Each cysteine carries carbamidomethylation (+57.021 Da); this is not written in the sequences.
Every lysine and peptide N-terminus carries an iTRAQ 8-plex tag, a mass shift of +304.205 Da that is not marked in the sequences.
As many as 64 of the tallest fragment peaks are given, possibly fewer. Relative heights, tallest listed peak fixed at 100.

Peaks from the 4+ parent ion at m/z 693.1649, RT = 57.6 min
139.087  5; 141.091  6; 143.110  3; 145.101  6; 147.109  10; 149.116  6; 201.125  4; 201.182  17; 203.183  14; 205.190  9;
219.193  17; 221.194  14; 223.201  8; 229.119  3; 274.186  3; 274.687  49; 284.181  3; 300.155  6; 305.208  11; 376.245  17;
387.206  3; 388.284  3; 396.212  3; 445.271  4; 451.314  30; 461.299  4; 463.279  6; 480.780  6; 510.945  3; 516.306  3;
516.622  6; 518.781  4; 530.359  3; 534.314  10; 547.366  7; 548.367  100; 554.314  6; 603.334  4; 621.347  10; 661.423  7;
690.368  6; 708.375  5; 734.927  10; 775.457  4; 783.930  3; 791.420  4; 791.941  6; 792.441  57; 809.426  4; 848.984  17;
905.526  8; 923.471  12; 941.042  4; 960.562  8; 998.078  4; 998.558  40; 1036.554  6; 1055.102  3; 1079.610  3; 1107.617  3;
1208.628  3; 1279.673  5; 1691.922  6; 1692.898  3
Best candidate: ASASSTNLKDILADLIPK
How sure: near certain
Modifications: only the fixed ones; Formula: C102[13C]21H213N30[15N]3O37; Calculated monoisotopic mass: 2768.6416 Da; Precursor error: -4.0 ppm; Share of listed intensity explained: 65%; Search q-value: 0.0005; Neutral mass: 2768.630 Da; Termini: one end was not made by the enzyme; Order not shown by the fragments: none
Assignments: y1 +K (451.314), y2 +P (548.367), y2²⁺ (274.687), b1 +A (376.245), b2 +S (463.279), b3 +A (534.314), b4 +S (621.347), b5 +S (708.375), b6 +T (809.426), b7 +N (923.471), b8 +L (1036.554), b9²⁺ +K (734.927), b10²⁺ +D (792.441), b11²⁺ +I (848.984), b12²⁺ +L (905.526), b13²⁺ +A (941.042), b14²⁺ +D (998.558), b15²⁺ +L (1055.102), y2-H2O (530.359), b2-H2O (445.271), b3-H2O (516.306), b4-H2O (603.334), b5-H2O (690.368), b6-H2O (791.420), b10-NH3²⁺ (783.930), int DI (229.119), int LAD (300.155), int NLKD (775.457)

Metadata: Organism(s): Capra hircus. Sample details: strain: Anhui white goat; material: ovary; itraq mix: prepubertal and pubertal ovaries. Digestion: trypsin. Mass spectrometer used: Q Exactive HF.